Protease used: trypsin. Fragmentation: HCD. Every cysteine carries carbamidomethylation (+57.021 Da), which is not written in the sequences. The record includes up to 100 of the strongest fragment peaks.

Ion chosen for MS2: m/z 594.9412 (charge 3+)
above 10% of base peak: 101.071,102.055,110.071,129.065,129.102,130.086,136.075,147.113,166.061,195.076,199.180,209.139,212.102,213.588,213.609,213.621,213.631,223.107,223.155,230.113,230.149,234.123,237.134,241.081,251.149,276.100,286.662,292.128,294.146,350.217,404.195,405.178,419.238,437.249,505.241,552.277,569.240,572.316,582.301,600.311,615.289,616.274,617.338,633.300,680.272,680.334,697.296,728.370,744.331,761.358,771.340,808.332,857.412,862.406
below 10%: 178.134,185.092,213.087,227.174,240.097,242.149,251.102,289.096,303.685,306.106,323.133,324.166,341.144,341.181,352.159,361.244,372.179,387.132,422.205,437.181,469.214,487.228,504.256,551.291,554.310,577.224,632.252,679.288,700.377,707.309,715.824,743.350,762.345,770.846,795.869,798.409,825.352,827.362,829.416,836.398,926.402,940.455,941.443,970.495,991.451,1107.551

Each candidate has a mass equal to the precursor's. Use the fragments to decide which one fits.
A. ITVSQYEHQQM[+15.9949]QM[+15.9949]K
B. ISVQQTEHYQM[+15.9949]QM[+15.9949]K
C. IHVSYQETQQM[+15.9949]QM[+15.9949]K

Candidate C, IHVSYQETQQM[+15.9949]QM[+15.9949]K. Matched b and y ions stand at 6 for A, 5 for B and 13 for C.

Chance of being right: 99%
Fragment ions:
147.113: y1
294.146: y2
422.205: y3
569.240: y4
697.296: y5
825.352: y6
926.402: y7
251.149: b2
350.217: b3
437.249: b4
600.311: b5
728.370: b6
857.412: b7
129.102: y1-H2O
130.086: y1-NH3
230.149: y2-CH4SO
404.195: y3-H2O
405.178: y3-NH3
505.241: y4-CH4SO
633.300: y5-CH4SO
680.272: y5-NH3
761.358: y6-CH4SO
808.332: y6-NH3
862.406: y7-CH4SO
991.451: y8-CH4SO
419.238: b4-H2O
582.301: b5-H2O
940.455: b8-H2O
223.155: a2
572.316: a5
700.377: a6
829.416: a7
324.166: internal-HVS
487.228: internal-HVSY
101.071: Imm-Q
102.055: Imm-E
110.071: Imm-H
136.075: Imm-Y